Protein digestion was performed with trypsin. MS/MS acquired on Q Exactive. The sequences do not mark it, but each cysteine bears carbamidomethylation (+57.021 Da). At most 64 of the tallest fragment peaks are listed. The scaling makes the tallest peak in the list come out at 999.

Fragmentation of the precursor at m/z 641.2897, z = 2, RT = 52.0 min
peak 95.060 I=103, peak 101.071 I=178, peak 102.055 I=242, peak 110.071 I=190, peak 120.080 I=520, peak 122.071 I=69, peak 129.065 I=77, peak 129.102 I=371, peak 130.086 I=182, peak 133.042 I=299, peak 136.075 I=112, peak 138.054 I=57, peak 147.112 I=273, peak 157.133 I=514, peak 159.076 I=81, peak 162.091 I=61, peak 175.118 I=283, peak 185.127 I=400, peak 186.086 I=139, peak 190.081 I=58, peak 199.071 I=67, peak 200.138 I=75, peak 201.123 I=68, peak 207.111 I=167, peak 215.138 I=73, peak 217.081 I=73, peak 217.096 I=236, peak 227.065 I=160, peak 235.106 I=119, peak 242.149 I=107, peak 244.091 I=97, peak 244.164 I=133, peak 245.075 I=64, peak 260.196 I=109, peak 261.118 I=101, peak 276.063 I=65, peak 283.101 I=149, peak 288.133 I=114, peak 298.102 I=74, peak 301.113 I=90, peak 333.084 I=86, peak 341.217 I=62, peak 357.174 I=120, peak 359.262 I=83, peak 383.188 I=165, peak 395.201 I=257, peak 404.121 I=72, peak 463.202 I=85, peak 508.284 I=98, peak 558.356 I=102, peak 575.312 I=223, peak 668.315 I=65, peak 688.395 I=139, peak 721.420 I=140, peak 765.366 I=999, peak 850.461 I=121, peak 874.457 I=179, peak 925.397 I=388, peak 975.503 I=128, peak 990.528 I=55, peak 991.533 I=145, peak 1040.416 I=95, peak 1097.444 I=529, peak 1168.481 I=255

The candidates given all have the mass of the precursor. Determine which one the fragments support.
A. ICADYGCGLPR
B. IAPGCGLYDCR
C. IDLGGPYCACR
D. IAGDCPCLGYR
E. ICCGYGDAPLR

Answer: D (IAGDCPCLGYR).

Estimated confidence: very strong
Explained peaks:
| m/z | ion |
|---|---|
| 101.071 | int(AG-CO) |
| 129.065 | int(AG) |
| 133.042 | immonium C(cam) |
| 136.075 | immonium Y |
| 157.133 | a2 |
| 175.118 | y1 |
| 185.127 | b2 |
| 242.149 | b3 |
| 244.091 | int(AGD) |
| 276.063 | int(DC) |
| 333.084 | int(GDC) |
| 357.174 | b4 |
| 383.188 | y6^2+ |
| 395.201 | y3 |
| 404.121 | int(AGDC) |
| 463.202 | y7^2+ |
| 508.284 | y4 |
| 668.315 | y5 |
| 765.366 | y6 |
| 925.397 | y7 |
| 1040.416 | y8 |
| 1097.444 | y9 |
| 1168.481 | y10 |
Likely also present: EDGQEYAQVIK, 2+, precursor 640.31. Ions: y1 147.112, b2 245.075, y2 260.196, y3 359.262, y5 558.356, y6 721.420, y7 850.461